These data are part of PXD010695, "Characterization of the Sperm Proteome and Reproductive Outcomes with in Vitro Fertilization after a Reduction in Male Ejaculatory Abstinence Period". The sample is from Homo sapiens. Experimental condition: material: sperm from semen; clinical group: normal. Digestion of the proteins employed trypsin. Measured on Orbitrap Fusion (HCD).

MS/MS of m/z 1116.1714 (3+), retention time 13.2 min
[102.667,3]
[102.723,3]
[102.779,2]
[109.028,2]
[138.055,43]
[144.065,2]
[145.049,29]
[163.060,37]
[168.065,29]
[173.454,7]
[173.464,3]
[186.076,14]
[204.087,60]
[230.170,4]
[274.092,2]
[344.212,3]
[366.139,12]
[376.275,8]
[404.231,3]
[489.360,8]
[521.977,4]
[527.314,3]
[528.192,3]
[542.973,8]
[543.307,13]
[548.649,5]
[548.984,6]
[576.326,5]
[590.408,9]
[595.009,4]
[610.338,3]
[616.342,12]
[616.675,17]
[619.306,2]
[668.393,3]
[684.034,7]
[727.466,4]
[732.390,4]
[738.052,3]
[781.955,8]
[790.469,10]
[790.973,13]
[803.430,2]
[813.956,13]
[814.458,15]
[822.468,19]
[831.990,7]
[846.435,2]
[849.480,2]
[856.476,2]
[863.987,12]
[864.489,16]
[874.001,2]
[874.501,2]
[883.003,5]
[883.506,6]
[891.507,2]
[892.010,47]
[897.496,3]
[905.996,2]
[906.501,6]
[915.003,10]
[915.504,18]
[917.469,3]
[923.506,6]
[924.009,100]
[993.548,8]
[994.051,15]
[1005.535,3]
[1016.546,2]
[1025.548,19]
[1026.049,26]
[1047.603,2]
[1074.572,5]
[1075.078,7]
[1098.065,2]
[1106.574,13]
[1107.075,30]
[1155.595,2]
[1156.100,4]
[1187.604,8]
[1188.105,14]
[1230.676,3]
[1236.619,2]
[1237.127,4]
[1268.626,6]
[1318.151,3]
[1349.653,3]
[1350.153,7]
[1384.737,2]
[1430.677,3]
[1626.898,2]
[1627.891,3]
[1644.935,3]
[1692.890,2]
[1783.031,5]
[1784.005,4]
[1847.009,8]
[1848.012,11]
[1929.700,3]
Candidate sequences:
#1 [TMT6plex]-NM[Oxidation]QIAN[Glycan:HexNAc2Hex8]HTLK[TMT6plex] (prob. 90%)
PTMs: a TMT 6/10/11-plex tag on the N-terminus, oxidation on M2, an N-glycan of composition HexNAc2Hex8 on N6 and a TMT 6/10/11-plex tag on K10
Theoretical neutral mass: 3345.5044 Da
Cleavages seen: 8 of 9
Protein match: Angiotensin-converting enzyme (ACE, P12821)
Protein positions: 690-699
Organism: Homo sapiens
Precursor neutral mass: 3345.492 Da
Peak identities: 138.055 -> ox HexNAc fragment, 144.065 -> ox HexNAc fragment, 168.065 -> ox HexNAc-2H2O, 186.076 -> ox HexNAc-H2O, 204.087 -> ox HexNAc, 230.170 -> whole tag, 344.212 -> b1, 366.139 -> ox HexHexNAc, 376.275 -> y1, 489.360 -> y2, 528.192 -> ox Hex2HexNAc, 548.649 -> Y0^3, 548.984 -> Y0^3 M+1, 590.408 -> y3, 616.342 -> Y1^3, 616.675 -> Y1^3 M+1, 619.306 -> b3, 668.393 -> b4-CH4SO, 684.034 -> Y2^3, 727.466 -> y4, 732.390 -> b4, 738.052 -> Y3^3, 803.430 -> b5, 822.468 -> Y0^2, 917.469 -> b6, 924.009 -> Y1^2, 1025.548 -> Y2^2, 1026.049 -> Y2^2 M+1, 1106.574 -> Y3^2, 1107.075 -> Y3^2 M+1, 1187.604 -> Y4^2, 1188.105 -> Y4^2 M+1, 1268.626 -> Y5^2, 1847.009 -> Y1, 1848.012 -> Y1 M+1